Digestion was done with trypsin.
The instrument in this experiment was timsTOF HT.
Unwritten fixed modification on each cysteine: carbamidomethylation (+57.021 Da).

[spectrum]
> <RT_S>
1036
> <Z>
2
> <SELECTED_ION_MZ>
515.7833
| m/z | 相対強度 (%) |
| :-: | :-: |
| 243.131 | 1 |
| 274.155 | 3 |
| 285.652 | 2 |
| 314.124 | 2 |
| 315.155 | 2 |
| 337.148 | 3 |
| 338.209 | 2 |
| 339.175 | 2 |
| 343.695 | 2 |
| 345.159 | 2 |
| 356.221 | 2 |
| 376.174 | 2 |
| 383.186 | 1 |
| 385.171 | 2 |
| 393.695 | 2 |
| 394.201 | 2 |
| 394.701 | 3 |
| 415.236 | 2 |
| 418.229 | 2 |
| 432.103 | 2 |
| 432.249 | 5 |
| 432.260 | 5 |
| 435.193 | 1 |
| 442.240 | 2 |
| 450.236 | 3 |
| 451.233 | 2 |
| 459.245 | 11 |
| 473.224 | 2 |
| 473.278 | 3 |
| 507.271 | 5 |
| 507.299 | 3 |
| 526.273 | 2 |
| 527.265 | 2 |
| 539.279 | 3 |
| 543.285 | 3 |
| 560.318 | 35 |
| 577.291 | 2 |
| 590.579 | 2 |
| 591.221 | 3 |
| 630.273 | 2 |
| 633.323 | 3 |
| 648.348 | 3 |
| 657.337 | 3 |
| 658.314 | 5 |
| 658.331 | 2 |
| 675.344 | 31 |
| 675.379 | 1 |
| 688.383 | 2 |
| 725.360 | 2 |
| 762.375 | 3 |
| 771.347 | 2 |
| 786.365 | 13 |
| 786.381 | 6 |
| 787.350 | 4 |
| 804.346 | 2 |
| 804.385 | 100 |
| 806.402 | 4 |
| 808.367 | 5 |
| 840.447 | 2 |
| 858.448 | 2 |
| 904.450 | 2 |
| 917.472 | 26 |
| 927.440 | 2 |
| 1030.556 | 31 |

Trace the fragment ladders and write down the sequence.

Neutral precursor mass: 1029.552 Da, from m/z 515.7833 at charge 2+.

y-ion ladder, read starting at the C-terminus, from H2O plus a proton (19.018):
y? 432.260: +413.242 = a gap of unknown composition
y? 560.318: +128.058 = Q
y? 675.344: +115.026 = D
y? 804.385: +129.041 = E
y? 917.472: +113.087 = L/I
Going from the last y ion to the whole peptide (MH+): 113.09 = L/I

These singly charged ions give only part of the sequence: LLEDQ{413.242}. Mass does not tell L from I, so L stands for either.

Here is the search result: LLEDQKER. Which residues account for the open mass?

KER accounts for the 413.242 gap (calc. 413.239).
Peptide mass: 1029.545 Da (calculated).

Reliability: 0.99
Interpreted peaks: y3 = 432.260; y4 = 560.318; y5 = 675.344; y6 = 804.385; y7 = 917.472; y7^2 = 459.245; b3 = 356.221; y3-NH3 = 415.236; y4-NH3 = 543.285; y5-H2O = 657.337; y5-NH3 = 658.314; y6-H2O = 786.381; y6-NH3 = 787.350; y6-H2O^2 = 393.695; y7-H2O^2 = 450.236; b3-H2O = 338.209; precursor-NH3^2 = 507.271; precursor = 1030.556